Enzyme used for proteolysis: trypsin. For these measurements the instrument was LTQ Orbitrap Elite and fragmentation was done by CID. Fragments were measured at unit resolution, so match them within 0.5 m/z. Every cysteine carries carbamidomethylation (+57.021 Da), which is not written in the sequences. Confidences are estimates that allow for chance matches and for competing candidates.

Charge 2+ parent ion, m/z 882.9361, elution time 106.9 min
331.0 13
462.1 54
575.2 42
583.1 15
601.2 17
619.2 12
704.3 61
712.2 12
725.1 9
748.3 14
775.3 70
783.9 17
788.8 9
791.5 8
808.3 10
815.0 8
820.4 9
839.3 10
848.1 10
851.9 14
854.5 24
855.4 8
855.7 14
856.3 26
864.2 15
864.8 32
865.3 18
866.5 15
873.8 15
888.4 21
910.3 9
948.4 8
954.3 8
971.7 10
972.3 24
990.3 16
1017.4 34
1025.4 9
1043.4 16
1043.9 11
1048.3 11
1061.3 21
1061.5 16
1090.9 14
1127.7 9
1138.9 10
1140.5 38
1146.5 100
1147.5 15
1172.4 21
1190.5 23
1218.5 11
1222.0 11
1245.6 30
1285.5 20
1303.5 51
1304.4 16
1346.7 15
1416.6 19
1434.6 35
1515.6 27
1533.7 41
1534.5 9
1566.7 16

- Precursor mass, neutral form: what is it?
  Neutral mass = 2 × (m/z − 1.00728) = 1763.858 Da.

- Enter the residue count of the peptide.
  It contains 16 residues.

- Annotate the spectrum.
  y3 (331.0), y4 (462.1), y5 (575.2), y6 (704.3), y7 (775.3), y8 (888.4), y9 (1017.4), y10 (1146.5), y11 (1245.6), y12 (1346.7), y14²⁺ (788.8), b6 (619.2), b7 (748.3), b9 (990.3), b10 (1061.3), b11 (1190.5), b12 (1303.5), b13 (1434.6), b14 (1533.7), b6-H2O (601.2), b9-H2O (972.3), b10-H2O (1043.4), b11-H2O (1172.4), b12-H2O (1285.5), b13-H2O (1416.6), b14-H2O (1515.6), p-H2O²⁺ (873.8), y10 isotope (1147.5), b12 isotope (1304.4), b14 isotope (1534.5)

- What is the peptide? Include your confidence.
  - TSETTVEELAELMVGR | 99%

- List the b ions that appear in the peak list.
  b6, b7, b9, b10, b11, b12, b13 and b14.

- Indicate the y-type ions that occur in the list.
  y3, y4, y5, y6, y7, y8, y9, y10, y11, y12 and y14.

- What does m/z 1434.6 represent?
  Peak m/z 1434.6 -> b13: the first 13 residues (TSETTVEELAELM), charge 1+.

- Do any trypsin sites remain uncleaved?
  None.